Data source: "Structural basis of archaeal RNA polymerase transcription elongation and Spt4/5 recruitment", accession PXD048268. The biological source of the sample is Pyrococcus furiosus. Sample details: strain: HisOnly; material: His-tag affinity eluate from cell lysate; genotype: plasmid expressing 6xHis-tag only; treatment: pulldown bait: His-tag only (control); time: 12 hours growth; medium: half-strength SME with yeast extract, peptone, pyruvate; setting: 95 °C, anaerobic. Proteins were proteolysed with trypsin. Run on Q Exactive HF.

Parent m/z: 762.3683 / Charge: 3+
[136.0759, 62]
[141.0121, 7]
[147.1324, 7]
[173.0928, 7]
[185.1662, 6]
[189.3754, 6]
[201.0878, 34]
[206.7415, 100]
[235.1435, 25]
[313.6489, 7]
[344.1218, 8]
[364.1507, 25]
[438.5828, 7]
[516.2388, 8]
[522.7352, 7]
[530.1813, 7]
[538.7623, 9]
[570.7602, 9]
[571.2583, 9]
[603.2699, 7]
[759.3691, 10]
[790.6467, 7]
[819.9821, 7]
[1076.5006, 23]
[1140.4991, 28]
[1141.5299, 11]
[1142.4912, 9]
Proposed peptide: AEYVIDNNLLPHM[Oxidation]GVSPEDR
How sure: 0.90
Not ruled out: none
Calculated monoisotopic mass: 2284.0794 Da | Error: +1.6 ppm | Intensity explained: 48% | Backbone bonds with an ion: 6 of 19 | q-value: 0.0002 | Source protein: DNA-directed RNA polymerase subunit beta (PF1564, Q8U0M3) | Protein's organism: Pyrococcus furiosus
Peak annotations: 136.0759 -> Y immonium | 173.0928 -> a2 | 201.0878 -> b2 | 344.1218 -> internal DNN | 364.1507 -> b3 | 516.2388 -> y4 | 538.7623 -> y10-CH4SO 2+ | 570.7602 -> y10 2+ | 571.2583 -> y10 2+ isotope | 603.2699 -> y5 | 759.3691 -> y7 | 1140.4991 -> y10